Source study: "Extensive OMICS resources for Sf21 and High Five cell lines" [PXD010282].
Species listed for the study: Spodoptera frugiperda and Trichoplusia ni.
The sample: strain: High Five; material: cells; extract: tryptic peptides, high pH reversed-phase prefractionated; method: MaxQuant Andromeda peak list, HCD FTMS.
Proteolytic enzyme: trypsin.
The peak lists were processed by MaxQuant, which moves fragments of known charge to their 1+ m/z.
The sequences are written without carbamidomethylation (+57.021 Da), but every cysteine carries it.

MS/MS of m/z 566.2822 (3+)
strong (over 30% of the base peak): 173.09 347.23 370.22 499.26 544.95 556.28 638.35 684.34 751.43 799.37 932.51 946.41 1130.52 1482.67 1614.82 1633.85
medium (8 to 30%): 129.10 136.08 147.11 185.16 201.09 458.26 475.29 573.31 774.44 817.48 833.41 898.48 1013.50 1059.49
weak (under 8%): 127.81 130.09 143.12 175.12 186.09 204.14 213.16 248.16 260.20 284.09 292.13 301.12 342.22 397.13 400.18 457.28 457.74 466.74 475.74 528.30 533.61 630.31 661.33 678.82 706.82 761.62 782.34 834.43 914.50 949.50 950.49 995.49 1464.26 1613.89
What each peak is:
y1 +K 147.11
y2 +L 260.20
y3 +S 347.23
y4 +Q 475.29
y5 +Y 638.35
y6 +L 751.43
y7 +M(ox) 898.48
y8 +D 1013.50
b3 +RNV 370.22
b4 +E 499.26
b5 +G 556.28
b6 +Q 684.34
b7 +D 799.37
b7++ 400.18
b8 +M(ox) 946.41
b9 +L 1059.49
y1-H2O 129.10
y1-NH3 130.09
y4-H2O 457.28
y4-NH3 458.26
y8-CH4SO 949.50
y8-H2O 995.49
b7-NH3 782.34
a3 342.22
parent-CH4SO+++ 544.95
internal GQ 186.09
internal YQ 292.13
internal GQD 301.12
immonium Y 136.08
Peptide call: RNVEGQDM(ox)LYQSLK (confidence 99%)
Mods: oxidation on M8; Chemical formula: C71H117N21O25S; Monoisotopic mass: 1695.8250 Da; Precursor error: -0.1 ppm; Matched intensity: 57%; Bonds covered: 11 of 13; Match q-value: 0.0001; Measured neutral mass: 1695.825 Da; Order not fixed by the main ion series: R1-V3